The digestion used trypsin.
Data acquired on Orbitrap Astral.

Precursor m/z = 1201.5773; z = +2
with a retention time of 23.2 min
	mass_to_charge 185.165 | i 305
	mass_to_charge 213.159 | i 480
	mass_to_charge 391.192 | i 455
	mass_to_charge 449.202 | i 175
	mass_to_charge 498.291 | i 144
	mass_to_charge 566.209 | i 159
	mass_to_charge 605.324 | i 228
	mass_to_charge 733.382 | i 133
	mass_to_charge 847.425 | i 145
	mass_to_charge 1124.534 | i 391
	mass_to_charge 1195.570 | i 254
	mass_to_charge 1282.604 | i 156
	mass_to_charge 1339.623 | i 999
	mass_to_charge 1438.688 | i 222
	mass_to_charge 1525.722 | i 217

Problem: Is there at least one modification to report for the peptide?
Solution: Negative.

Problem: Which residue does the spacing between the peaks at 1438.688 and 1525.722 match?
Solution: The gap equals 87.034 and corresponds to serine (S), which has a residue mass of 87.032.

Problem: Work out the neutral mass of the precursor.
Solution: 2401.140 Da = 2 × (m/z − 1.00728).

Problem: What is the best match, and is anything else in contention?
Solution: VIVEGYTDSVGSANYNQTLSER [high]

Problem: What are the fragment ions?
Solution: 1339.623 (y12+), 213.159 (b2+), 391.192 (y3+), 1124.534 (y9+), 185.165 (a2+), 1195.570 (y10+), 605.324 (y5+), 1438.688 (y13+), 1525.722 (y14+), 449.202 (int VEGY), 1282.604 (y11+), 847.425 (y7+), 498.291 (b5+), 733.382 (y6+)